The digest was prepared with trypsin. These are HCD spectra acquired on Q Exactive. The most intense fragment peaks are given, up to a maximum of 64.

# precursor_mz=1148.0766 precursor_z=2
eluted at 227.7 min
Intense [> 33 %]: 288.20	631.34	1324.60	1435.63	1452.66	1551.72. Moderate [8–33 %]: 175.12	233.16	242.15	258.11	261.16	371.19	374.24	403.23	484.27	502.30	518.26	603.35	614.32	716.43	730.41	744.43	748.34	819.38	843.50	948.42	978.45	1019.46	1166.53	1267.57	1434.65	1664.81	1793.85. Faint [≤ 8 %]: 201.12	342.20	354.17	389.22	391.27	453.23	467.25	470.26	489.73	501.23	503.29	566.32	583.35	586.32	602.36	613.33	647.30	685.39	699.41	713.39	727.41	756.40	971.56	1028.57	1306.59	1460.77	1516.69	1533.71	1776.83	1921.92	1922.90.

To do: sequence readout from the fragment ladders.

Neutral mass 2294.139 Da (precursor m/z 1148.0766, 2+).

From the C-terminus, the y series, with water plus one proton (19.018) as its origin:
y1 175.12: +156.10 = R
y2 288.20: +113.08 = L/I
y3 403.23: +115.03 = D
y4 518.26: +115.03 = D
y5 647.30: +129.04 = E
y6 748.34: +101.04 = T
y7 819.38: +71.04 = A
y8 948.42: +129.04 = E
y9 1019.46: +71.04 = A
y10 1166.53: +147.07 = F
y11 1267.57: +101.04 = T
y12 1324.60: +57.03 = G
y13 1452.66: +128.06 = Q
y14 1551.72: +99.06 = V
y15 1664.81: +113.09 = L/I
y16 1793.85: +129.04 = E
y17 1921.92: +128.07 = Q
From: last y ion; to: whole peptide (MH+); difference: 373.23 = a stretch of undetermined residues

With a proton (1.007) as the starting point, the b ladder from the N-terminus reads:
b2 261.16: +260.15 = tentatively F + L/I, order unknown
b3 374.24: +113.08 = L/I
b4 502.30: +128.06 = Q
b5 631.34: +129.04 = E
b6 744.43: +113.09 = L/I
b7 843.50: +99.07 = V
b8 971.56: +128.06 = Q
b9 1028.57: +57.01 = G

So far the sequence reads <260.15>LQELVQGTFAEATEDDLR, with masses in place of the unread parts. L stands for leucine or isoleucine, which have the same mass.

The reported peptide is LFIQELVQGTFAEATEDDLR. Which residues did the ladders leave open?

260.15 Da is LF, whose residues add up to 260.152.
Whole peptide: calculated 2294.143 Da, measured 2294.139.

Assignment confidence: near certain
Fragment ions: 175.12 (y_1); 288.20 (y_2); 403.23 (y_3); 518.26 (y_4); 647.30 (y_5); 748.34 (y_6); 819.38 (y_7); 948.42 (y_8); 1019.46 (y_9); 1166.53 (y_10); 1267.57 (y_11); 1324.60 (y_12); 1452.66 (y_13); 1551.72 (y_14); 1664.81 (y_15); 1793.85 (y_16); 1921.92 (y_17); 261.16 (b_2); 374.24 (b_3); 502.30 (b_4); 631.34 (b_5); 744.43 (b_6); 843.50 (b_7); 971.56 (b_8); 1028.57 (b_9); 501.23 (y_4-NH3); 1306.59 (y_12-H2O); 1434.65 (y_13-H2O); 1435.63 (y_13-NH3); 1533.71 (y_14-H2O); 1776.83 (y_16-NH3); 613.33 (b_5-H2O); 614.32 (b_5-NH3); 233.16 (a_2); 603.35 (a_5); 716.43 (a_6); 242.15 (internal IQ); 258.11 (internal QE); 342.20 (internal ELV); 371.19 (internal IQE); 389.22 (internal FIQ); 470.26 (internal QELV); 484.27 (internal IQEL)